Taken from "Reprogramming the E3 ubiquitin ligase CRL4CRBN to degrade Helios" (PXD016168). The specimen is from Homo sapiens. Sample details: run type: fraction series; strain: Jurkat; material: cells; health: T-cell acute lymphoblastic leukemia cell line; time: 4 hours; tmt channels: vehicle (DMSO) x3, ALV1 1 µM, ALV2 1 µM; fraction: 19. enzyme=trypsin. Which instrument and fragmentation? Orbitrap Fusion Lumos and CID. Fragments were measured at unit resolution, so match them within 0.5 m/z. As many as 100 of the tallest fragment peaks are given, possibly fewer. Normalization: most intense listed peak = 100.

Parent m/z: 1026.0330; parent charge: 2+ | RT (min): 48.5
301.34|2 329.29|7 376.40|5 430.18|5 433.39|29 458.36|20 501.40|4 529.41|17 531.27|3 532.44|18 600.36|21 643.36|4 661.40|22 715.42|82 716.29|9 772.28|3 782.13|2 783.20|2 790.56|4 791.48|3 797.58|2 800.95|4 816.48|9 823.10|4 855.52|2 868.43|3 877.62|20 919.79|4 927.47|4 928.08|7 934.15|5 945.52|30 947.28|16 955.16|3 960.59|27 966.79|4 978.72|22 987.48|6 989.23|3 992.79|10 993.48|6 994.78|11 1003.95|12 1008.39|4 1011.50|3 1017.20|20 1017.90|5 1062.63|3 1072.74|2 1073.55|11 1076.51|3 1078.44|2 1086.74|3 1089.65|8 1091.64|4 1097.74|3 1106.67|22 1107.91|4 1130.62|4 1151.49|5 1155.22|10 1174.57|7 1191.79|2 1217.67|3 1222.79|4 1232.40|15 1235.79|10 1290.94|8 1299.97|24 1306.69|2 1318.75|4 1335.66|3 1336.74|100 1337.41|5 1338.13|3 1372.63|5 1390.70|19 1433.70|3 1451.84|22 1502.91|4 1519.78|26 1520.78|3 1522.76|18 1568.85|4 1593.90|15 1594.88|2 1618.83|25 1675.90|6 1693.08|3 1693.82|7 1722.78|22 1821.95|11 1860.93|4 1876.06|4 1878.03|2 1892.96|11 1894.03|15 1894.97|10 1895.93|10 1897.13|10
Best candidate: [TMT6plex]-VEAADTEQTSEEVGK[TMT6plex]
Confidence: near certain
Competing matches: nothing close
Modifications: a TMT 6/10/11-plex tag on the N-terminus and a TMT 6/10/11-plex tag on K15 | Theoretical neutral mass: 2050.0472 Da | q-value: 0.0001 | Protein: Protein Mdm4 (MDM4, O15151) | Position in protein: 255-269 | Species: Homo sapiens | Neutral mass: 2050.051 Da | Order not fixed by the main ion series: none
Fragment annotation: 301.34 a1+, 329.29 b1+, 376.40 y1+, 433.39 y2+, 458.36 b2+, 501.40 a3+, 529.41 b3+, 532.44 y3+, 600.36 b4+, 661.40 y4+, 715.42 b5+, 716.29 b5+ M+1, 790.56 y5+, 797.58 y13++, 816.48 b6+, 877.62 y6+, 927.47 b7-H2O+, 945.52 b7+, 960.59 y7-H2O+, 978.72 y7+, 1017.20 precursor-H2O++, 1073.55 b8+, 1089.65 y8-NH3+, 1106.67 y8+, 1174.57 b9+, 1217.67 y9-H2O+, 1235.79 y9+, 1318.75 y10-H2O+, 1336.74 y10+, 1372.63 b11-H2O+, 1390.70 b11+, 1433.70 y11-H2O+, 1451.84 y11+, 1519.78 b12+, 1520.78 b12+ M+1, 1522.76 y12+, 1593.90 y13+, 1594.88 y13+ M+1, 1618.83 b13+, 1675.90 b14+, 1722.78 y14+